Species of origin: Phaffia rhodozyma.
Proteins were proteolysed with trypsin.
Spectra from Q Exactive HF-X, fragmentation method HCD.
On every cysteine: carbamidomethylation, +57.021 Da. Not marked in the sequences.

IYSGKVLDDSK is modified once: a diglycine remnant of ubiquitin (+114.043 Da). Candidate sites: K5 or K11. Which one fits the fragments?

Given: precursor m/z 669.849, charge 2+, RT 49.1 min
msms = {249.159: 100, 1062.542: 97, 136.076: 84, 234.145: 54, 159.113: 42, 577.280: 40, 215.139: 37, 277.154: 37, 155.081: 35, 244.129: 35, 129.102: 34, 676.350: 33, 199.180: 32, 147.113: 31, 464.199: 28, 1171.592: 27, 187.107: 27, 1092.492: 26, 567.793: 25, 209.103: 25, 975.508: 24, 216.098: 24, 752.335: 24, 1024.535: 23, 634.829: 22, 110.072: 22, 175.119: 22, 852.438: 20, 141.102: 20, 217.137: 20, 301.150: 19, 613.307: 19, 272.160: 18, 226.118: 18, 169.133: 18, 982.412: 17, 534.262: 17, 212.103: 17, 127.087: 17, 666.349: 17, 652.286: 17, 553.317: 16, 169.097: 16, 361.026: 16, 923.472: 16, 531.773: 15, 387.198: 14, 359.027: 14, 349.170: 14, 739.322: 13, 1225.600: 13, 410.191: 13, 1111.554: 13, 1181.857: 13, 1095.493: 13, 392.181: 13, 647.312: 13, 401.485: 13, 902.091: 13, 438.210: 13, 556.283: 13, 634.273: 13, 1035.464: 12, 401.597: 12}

y2 at 234.145, y5 at 577.280 and y6 at 676.350 can be explained by K5 but not by K11. The modification is placed on K5, which gives IYSGK[+114.0429]VLDDSK.

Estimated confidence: confident, 99%
Ions assigned: y1-18 129.102, Y immonium 136.076, y1 147.113, y2 234.145, a2 249.159, b2 277.154, y3 349.170, int(SGK[+114.0429]) 387.198, y4 464.199, y9(2+) 531.773, y5 577.280, y10(2+) 613.307, y6 676.350, y8 975.508, y9 1062.542, y10 1225.600